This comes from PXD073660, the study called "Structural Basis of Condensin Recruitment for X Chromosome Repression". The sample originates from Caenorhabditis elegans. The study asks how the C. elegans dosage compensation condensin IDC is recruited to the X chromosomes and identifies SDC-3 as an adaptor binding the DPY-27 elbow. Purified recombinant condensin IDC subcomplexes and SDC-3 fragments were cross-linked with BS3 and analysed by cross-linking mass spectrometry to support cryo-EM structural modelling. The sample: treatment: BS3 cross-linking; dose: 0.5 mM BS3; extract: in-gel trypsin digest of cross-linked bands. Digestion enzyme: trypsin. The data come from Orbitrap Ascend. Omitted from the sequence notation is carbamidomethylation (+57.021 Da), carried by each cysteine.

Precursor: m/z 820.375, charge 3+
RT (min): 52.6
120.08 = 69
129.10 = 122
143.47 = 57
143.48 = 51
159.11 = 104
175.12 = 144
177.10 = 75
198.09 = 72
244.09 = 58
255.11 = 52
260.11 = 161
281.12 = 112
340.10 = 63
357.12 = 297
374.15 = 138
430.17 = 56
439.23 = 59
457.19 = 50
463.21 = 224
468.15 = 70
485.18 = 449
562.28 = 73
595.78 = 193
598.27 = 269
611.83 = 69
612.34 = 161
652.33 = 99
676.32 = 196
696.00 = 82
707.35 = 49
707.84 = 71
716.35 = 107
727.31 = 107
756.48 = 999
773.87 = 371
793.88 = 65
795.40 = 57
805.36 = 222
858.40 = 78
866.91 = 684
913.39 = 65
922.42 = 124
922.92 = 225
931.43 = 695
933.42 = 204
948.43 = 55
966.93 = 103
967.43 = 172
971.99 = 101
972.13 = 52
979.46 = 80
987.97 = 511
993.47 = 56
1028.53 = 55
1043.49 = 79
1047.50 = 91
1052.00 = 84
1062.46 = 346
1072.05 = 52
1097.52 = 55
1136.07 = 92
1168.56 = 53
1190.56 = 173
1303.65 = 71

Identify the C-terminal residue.
Residue: arginine (R).

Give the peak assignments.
[(175.12, "y1 +R"), (463.21, "y3 +CQ"), (562.28, "y4 +V"), (676.32, "y5 +N"), (805.36, "y6 +E"), (933.42, "y7 +Q"), (1062.46, "y8 +E"), (1190.56, "y9 +K"), (595.78, "y9++"), (1303.65, "y10 +L"), (652.33, "y10++"), (716.35, "y11++ +Q"), (773.87, "y12++ +D"), (866.91, "y13++ +W"), (931.43, "y14++ +E"), (987.97, "y15++ +L"), (1052.00, "y16++ +Q"), (357.12, "b3 +(pyro)-QNM"), (485.18, "b4 +Q"), (598.27, "b5 +L"), (727.31, "b6 +E"), (913.39, "b7 +W"), (707.35, "y11-H2O++"), (707.84, "y11-NH3++"), (858.40, "y13-NH3++"), (922.42, "y14-H2O++"), (922.92, "y14-NH3++"), (979.46, "y15-NH3++"), (1043.49, "y16-NH3++"), (340.10, "b3-NH3"), (468.15, "b4-NH3"), (198.09, "a2"), (457.19, "a4"), (244.09, "internal DQ"), (260.11, "internal MQ"), (374.15, "internal NMQ"), (430.17, "internal WDQ")]

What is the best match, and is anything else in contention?
(pyro)-QNMQLEWDQLKEQENVCQR
Confidence in the match: 99%

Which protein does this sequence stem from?
Chromosome condensation protein dpy-27 (dpy-27, P48996), residues 449 to 467.

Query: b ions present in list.
b3, b4, b5, b6 and b7.

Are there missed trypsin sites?
After K11; 1 in total.